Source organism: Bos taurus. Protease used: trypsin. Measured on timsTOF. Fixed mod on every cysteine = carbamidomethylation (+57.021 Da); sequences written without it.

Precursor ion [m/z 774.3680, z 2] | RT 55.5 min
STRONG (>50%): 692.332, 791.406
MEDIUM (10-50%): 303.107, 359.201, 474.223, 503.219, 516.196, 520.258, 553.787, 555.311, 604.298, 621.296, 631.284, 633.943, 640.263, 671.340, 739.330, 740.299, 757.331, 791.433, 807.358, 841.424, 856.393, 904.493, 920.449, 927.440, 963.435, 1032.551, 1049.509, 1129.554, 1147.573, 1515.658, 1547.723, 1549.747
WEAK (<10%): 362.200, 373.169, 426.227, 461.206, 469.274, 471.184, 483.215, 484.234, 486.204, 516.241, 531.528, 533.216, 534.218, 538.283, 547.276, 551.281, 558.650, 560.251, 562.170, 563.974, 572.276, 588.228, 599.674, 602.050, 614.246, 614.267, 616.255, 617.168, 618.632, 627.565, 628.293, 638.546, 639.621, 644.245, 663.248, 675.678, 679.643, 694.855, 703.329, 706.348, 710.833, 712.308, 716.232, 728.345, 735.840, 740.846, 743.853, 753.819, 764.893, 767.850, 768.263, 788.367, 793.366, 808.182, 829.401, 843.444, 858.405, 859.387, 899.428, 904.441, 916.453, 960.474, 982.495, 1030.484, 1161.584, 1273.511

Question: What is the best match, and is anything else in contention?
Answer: {"GEDVDQLVACVQSK": "99%"}

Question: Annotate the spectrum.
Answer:
  692.332 y6
  791.406 y7
  904.493 y8
  1147.573 y10
  1547.723 prec
  516.196 b5
  856.393 b8
  1032.551 y9
  757.331 b7
  621.296 y5
  739.330 b7-H2O
  927.440 b9
  740.299 b7-NH3
  1129.554 y10-H2O
  362.200 y3
  644.245 b6
  616.255 a6

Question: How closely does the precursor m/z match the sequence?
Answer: The computed m/z is 774.3721; the error is therefore -5.3 ppm.

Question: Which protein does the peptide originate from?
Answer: Pyridoxal-dependent decarboxylase domain-containing protein 1 (PDXDC1, A7MBC2), residues 473 to 486.

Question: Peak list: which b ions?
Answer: b5, b6, b7, b8 and b9.